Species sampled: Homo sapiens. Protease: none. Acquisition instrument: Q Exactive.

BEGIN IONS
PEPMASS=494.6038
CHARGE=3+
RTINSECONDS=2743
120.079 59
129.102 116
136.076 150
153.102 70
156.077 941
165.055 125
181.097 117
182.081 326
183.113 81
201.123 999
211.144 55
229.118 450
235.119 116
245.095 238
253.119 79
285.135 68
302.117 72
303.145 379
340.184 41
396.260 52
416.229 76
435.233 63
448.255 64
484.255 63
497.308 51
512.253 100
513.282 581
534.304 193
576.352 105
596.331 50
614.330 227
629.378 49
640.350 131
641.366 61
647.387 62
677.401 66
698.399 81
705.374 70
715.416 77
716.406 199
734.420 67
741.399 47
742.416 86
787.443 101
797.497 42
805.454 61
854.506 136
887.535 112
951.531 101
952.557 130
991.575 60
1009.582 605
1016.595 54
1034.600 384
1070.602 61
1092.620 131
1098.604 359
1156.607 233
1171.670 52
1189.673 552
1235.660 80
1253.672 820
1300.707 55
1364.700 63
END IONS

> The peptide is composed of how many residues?
13 residues.

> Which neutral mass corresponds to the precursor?
1480.790 Da, where the mass equals 3 times (m/z − 1.00728).

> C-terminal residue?
H (histidine).

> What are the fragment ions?
156.077: y1
303.145: y2
416.229: y3
513.282: y4
614.330: y5
952.557: y8
1009.582: y9
1156.607: y10
1253.672: y11
229.118: b2
285.135: y2-H2O
991.575: y9-H2O
1092.620: y10-CH4SO
1189.673: y11-CH4SO
1235.660: y11-H2O
1364.700: y12-H2O
201.123: a2
741.399: p++
211.144: PL internal
245.095: PM(ox) internal
302.117: PM(ox)G internal
396.260: GPLK internal
512.253: PM(ox)GPL internal
640.350: PM(ox)GPLK internal
120.079: imm F

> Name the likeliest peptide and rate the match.
VEPM(ox)GPLKTPLFH 0.99
Likely interfering peptide: HPTVVISAY/2 at m/z 493.77, with y1 182.081, b2 235.119, y2 253.119, b4 435.233, b5 534.304, b6 647.387, b7 734.420, b8 805.454